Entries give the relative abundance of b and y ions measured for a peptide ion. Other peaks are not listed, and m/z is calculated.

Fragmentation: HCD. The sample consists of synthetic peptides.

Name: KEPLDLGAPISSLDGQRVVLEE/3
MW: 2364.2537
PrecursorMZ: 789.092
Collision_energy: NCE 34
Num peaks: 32
148.060 75 y1
258.145 14 b2
277.103 35 y2
355.198 2 b3
377.211 5 b7(2+)
390.187 25 y3
412.729 9 b8(2+)
461.256 22 b9(2+)
468.282 14 b4
517.798 6 b10(2+)
561.314 3 b11(2+)
583.309 25 b5
604.830 3 b12(2+)
696.393 17 b6
744.425 9 y6
753.414 23 b7
771.412 5 y14(2+)
824.451 100 b8
872.484 6 y7
889.476 15 b17(2+)
929.505 35 y8
939.010 23 b18(2+)
988.544 43 b19(2+)
1034.588 11 b10
1044.532 37 y9
1045.086 14 b20(2+)
1054.565 3 y20(2+)
1109.608 5 b21(2+)
1121.620 5 b11
1157.616 6 y10
1244.648 5 y11
1331.680 8 y12

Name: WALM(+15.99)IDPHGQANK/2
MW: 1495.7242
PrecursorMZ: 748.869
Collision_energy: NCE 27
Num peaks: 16
147.113 8 y1
258.124 36 b2
261.156 7 y2
517.273 10 y5
518.243 21 b4
563.769 7 y10(2+)
620.311 55 y11(2+)
655.830 11 y12(2+)
746.354 49 b6
751.385 100 y7
866.411 33 y8
979.496 33 y9
980.466 7 b8
1126.531 28 y10
1236.583 7 b11
1239.615 8 y11

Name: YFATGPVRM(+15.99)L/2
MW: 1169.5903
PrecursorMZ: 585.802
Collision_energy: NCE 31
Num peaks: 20
132.102 8 y1
279.137 5 y2
311.139 86 b2
316.183 5 y5(2+)
344.694 7 y6(2+)
382.176 24 b3
395.218 5 y7(2+)
430.737 2 y8(2+)
435.238 20 y3
483.224 22 b4
504.271 4 y9(2+)
520.255 4 b9(2+)
534.307 26 y4
540.245 9 b5
631.360 34 y5
688.381 56 y6
789.429 84 y7
860.466 100 y8
892.468 3 b8
1007.534 100 y9

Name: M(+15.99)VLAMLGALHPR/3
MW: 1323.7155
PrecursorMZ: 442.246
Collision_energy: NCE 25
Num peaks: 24
175.119 9 y1
205.119 14 y3(2+)
247.111 39 b2
261.661 9 y4(2+)
272.172 41 y2
297.180 3 y5(2+)
325.690 28 y6(2+)
360.195 29 b3
382.232 43 y7(2+)
409.231 44 y3
431.232 11 b4
447.753 45 y8(2+)
483.271 76 y9(2+)
522.315 27 y4
539.813 100 y10(2+)
562.273 9 b5
589.347 14 y11(2+)
593.352 16 y5
650.373 92 y6
732.378 3 b7
763.457 34 y7
803.415 3 b8
894.498 15 y8
965.535 4 y9

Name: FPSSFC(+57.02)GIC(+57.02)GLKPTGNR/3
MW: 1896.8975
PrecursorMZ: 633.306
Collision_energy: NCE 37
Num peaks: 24
175.119 10 y1
245.128 9 b2
272.646 4 y5(2+)
336.693 2 y6(2+)
346.183 6 y3
419.193 3 b4
421.746 1 y8(2+)
447.231 7 y4
501.761 9 y9(2+)
544.284 100 y5
558.303 3 y10(2+)
586.814 11 y11(2+)
666.829 15 y12(2+)
672.379 22 y6
740.363 8 y13(2+)
783.313 2 b7
783.879 7 y14(2+)
785.463 5 y7
827.395 11 y15(2+)
842.484 25 y8
1002.515 31 y9
1115.599 4 y10
1172.620 12 y11
1332.651 5 y12

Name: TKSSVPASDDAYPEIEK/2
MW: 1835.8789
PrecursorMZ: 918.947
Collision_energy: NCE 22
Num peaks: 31
147.113 1 y1
230.150 9 b2
276.155 4 y2
317.182 3 b3
389.239 3 y3
404.214 2 b4
503.282 69 b5
615.335 16 y5
667.809 5 y12(2+)
671.372 2 b7
778.398 3 y6
781.373 2 b15(2+)
804.375 3 y15(2+)
845.894 2 b16(2+)
849.435 5 y7
868.423 2 y16(2+)
873.431 3 b9
964.462 5 y8
988.458 5 b10
1059.495 2 b11
1079.489 3 y9
1166.521 3 y10
1222.559 12 b12
1237.558 2 y11
1334.611 100 y12
1433.679 3 y13
1448.654 2 b14
1520.712 2 y14
1561.738 3 b15
1607.744 10 y15
1690.781 2 b16

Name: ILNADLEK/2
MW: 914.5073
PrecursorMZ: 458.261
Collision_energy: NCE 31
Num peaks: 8
147.113 8 y1
227.175 19 b2
276.155 8 y2
389.239 13 y3
504.266 9 y4
575.304 16 y5
689.346 100 y6
802.430 54 y7

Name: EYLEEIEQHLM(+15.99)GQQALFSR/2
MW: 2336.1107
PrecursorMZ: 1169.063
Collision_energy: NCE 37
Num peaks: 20
175.119 31 y1
262.151 28 y2
293.113 100 b2
406.197 39 b3
409.219 41 y3
522.303 31 y4
535.240 41 b4
593.341 36 y5
652.332 11 y11(2+)
664.282 43 b5
721.399 26 y6
777.367 15 b6
849.458 13 y7
906.479 98 y8
1053.515 20 y9
1166.599 20 y10
1171.527 20 b9
1284.611 13 b10
1303.658 18 y11
1431.716 7 y12

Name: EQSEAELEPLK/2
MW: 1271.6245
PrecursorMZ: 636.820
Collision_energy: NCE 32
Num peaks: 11
147.113 13 y1
258.108 14 b2
260.197 6 y2
345.140 2 b3
357.250 100 y3
486.292 17 y4
599.376 24 y5
728.419 33 y6
799.456 62 y7
928.499 20 y8
1015.531 76 y9

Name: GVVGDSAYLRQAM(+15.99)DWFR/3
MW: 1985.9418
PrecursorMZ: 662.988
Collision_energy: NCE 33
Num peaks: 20
157.097 54 b2
175.119 25 y1
256.166 9 b3
313.187 4 b4
322.187 4 y2
508.267 66 y3
563.267 5 y8(2+)
619.809 7 y9(2+)
623.294 7 y4
701.340 12 y10(2+)
736.859 14 y11(2+)
770.329 3 y5
780.375 49 y12(2+)
837.888 25 y13(2+)
841.366 3 y6
862.430 3 b9
866.399 100 y14(2+)
906.922 3 b16(2+)
915.933 46 y15(2+)
969.425 3 y7

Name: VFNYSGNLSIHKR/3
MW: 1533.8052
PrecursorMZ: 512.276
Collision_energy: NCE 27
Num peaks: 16
175.119 4 y1
247.144 15 b2
303.214 2 y2
361.187 5 b3
440.273 5 y3
462.772 8 y8(2+)
506.288 26 y9(2+)
553.357 2 y4
587.820 32 y10(2+)
640.389 9 y5
644.841 100 y11(2+)
718.376 37 y12(2+)
753.473 2 y6
867.516 2 y7
924.537 6 y8
1011.569 10 y9

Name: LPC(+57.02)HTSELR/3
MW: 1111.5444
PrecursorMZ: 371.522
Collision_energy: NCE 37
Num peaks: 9
175.119 100 y1
288.203 90 y2
371.696 15 y6(2+)
417.246 10 y3
451.711 4 y7(2+)
504.278 41 y4
605.325 75 y5
742.384 45 y6
902.415 20 y7

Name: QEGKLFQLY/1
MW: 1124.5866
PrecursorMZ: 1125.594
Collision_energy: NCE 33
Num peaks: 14
182.081 12 y1
258.108 46 b2
295.165 6 y2
315.130 36 b3
423.224 8 y3
443.225 48 b4
556.309 78 b5
570.292 6 y4
703.377 100 b6
811.471 16 y6
831.436 42 b7
868.493 34 y7
944.520 36 b8
997.535 4 y8